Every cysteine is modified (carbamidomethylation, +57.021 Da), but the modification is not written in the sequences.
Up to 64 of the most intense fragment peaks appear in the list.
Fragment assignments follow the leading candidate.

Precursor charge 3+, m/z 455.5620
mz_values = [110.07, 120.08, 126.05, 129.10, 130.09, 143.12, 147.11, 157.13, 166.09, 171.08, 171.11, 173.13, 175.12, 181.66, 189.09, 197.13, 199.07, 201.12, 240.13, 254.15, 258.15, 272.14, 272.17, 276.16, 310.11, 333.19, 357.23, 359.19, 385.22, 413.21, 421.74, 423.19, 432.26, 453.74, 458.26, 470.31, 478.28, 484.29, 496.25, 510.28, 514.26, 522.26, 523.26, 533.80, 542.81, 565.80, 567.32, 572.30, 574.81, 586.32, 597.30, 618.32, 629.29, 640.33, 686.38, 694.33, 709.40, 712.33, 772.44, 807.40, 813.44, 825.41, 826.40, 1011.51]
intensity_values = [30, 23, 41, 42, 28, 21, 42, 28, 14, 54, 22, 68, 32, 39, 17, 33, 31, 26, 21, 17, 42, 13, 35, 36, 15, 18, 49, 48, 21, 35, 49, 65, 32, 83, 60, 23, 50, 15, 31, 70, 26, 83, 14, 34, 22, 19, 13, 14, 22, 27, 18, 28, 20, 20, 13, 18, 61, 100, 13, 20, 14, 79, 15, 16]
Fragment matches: 147.11 [y1 +K], 276.16 [y2 +E], 423.19 [y3 +M[Oxidation]], 522.26 [y4 +V], 453.74 [y7++ +RDI], 510.28 [y8++ +I], 574.81 [y9++ +E], 618.32 [y10++ +S], 129.10 [y1-H2O], 130.09 [y1-NH3], 258.15 [y2-H2O], 359.19 [y3-CH4SO], 458.26 [y4-CH4SO], 686.38 [y6-CH4SO], 421.74 [y7-CH4SO++], 478.28 [y8-CH4SO++], 542.81 [y9-CH4SO++], 565.80 [y9-H2O++], 586.32 [y10-CH4SO++], 199.07 [b2-H2O], 597.30 [b5-H2O], 712.33 [b6-H2O], 825.41 [b7-H2O], 826.40 [b7-NH3], 413.21 [b7-H2O++], 189.09 [a2], 385.22 [internal-IRD], 484.29 [internal-RDIV], 514.26 [internal-EIRD]
Suggested sequence: ESEIRDIVM[Oxidation]EK (high, 99%)
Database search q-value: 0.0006; Taxon: Mycobacterium tuberculosis; Order not shown by the fragments: R5-I7

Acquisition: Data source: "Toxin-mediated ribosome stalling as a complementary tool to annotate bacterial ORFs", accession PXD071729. The sample was prepared from Mycobacterium tuberculosis H37Rv. The proteins underwent trypsin digestion. Instrument used: Orbitrap Eclipse.